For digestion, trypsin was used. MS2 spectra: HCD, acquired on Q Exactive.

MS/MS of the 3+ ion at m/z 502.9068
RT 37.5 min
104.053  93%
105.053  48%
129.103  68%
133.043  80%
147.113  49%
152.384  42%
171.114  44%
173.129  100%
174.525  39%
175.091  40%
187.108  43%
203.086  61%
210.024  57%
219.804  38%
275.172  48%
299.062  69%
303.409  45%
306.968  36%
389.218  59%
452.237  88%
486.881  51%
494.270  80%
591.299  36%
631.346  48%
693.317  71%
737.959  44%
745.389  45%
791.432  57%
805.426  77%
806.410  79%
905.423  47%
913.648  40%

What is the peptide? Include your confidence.
#1 MAINTAC(+57.02)NELNQK, 0.99

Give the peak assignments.
104.05 is immonium M | 129.10 is y1-18 | 133.04 is immonium C(cam) | 147.11 is y1 | 175.09 is a2 | 203.09 is b2 | 275.17 is y2 | 389.22 is y3 | 631.35 is y5 | 745.39 is y6 | 905.42 is y7

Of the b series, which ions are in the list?
b2.

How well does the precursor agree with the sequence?
m/z (calc) = 502.9062; error = +1.3 ppm.

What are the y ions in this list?
y1, y2, y3, y5, y6 and y7.

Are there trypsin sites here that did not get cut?
No, none.